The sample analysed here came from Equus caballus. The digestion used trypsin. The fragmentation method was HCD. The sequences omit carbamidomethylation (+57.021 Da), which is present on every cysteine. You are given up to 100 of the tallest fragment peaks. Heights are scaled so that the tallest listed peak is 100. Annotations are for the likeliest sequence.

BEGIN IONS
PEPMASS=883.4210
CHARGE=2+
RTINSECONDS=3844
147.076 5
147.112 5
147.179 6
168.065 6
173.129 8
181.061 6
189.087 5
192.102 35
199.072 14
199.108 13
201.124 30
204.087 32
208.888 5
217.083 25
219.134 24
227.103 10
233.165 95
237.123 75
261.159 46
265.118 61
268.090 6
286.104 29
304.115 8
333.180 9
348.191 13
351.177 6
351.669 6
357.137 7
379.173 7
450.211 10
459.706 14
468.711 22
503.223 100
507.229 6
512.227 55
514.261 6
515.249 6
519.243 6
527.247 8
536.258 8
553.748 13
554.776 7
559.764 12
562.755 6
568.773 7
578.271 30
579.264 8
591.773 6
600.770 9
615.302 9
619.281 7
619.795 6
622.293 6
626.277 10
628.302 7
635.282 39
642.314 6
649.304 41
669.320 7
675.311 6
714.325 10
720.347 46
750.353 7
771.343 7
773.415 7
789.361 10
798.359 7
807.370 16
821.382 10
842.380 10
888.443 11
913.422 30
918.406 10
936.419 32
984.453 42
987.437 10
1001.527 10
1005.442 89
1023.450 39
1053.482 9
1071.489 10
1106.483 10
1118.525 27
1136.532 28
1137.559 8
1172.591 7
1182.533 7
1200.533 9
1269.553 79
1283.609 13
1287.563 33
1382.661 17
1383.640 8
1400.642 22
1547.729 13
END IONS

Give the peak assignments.
201.124 y2-H2O+; 219.134 y2+; 237.123 a2+; 265.118 b2+; 286.104 internal SES-H2O; 304.115 internal SES; 348.191 y3-H2O+; 379.173 internal PSGH; 450.211 internal PSGHA; 507.229 internal PSGHAG; 527.247 b12-H2O++; 591.773 b13-H2O++; 600.770 b13++; 635.282 b14-H2O++; 714.325 b7+; 771.343 b8+; 842.380 b9+; 913.422 b10+; 984.453 b11+; 1053.482 b12-H2O+; 1071.489 b12+; 1182.533 b13-H2O+; 1200.533 b13+; 1269.553 b14-H2O+; 1287.563 b14+; 1400.642 b15+; 1547.729 b16+

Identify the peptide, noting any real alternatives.
YTPSGHAGAAASESLFIS (confidence 0.99)

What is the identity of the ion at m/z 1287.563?
The ion b14+ accounts for m/z 1287.563: the first 14 residues (YTPSGHAGAAASES), charge 1+.